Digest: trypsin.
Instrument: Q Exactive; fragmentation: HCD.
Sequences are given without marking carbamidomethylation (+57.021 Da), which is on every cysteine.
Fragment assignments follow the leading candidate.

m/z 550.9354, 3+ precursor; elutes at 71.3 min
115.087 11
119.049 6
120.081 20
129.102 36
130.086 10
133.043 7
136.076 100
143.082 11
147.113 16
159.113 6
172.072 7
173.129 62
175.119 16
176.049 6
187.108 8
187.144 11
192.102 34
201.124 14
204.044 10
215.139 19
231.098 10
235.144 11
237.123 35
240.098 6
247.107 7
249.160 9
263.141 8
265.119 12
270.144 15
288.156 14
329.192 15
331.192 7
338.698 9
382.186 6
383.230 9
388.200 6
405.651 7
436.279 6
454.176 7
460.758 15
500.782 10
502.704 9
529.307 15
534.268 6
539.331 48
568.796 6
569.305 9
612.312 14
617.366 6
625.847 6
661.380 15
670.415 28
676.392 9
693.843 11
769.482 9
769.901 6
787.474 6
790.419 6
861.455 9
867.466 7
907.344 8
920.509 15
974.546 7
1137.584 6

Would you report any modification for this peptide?
No, there is none to report.

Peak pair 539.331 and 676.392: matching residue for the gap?
The gap comes to 137.061. The residue that fits is histidine (H), residue mass 137.059.

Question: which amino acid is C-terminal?
It is arginine (R).

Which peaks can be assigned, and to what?
immonium F = 120.081 | immonium Y = 136.076 | y1 = 175.119 | a2 = 237.123 | b2-H2O = 247.107 | b2 = 265.119 | y3 = 329.192 | y6^2 = 338.698 | internal PFH = 382.186 | y8^2 = 460.758 | y5 = 539.331 | y10^2 = 568.796 | y11^2 = 612.312 | y6 = 676.392 | y12^2 = 693.843 | y8 = 920.509

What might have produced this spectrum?
YTYSSEPFHPLPGR, confident, 99%

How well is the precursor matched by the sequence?
The error is +0.3 ppm relative to the theoretical m/z of 550.9352.

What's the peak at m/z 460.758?
m/z 460.758 is labelled y8^2, which refers to the last 8 residues (PFHPLPGR), charge 2+.

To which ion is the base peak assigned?
m/z 136.076 is due to immonium Y, that is, the immonium ion of tyrosine.

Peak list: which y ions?
y1, y3, y5, y6, y8, y10, y11 and y12.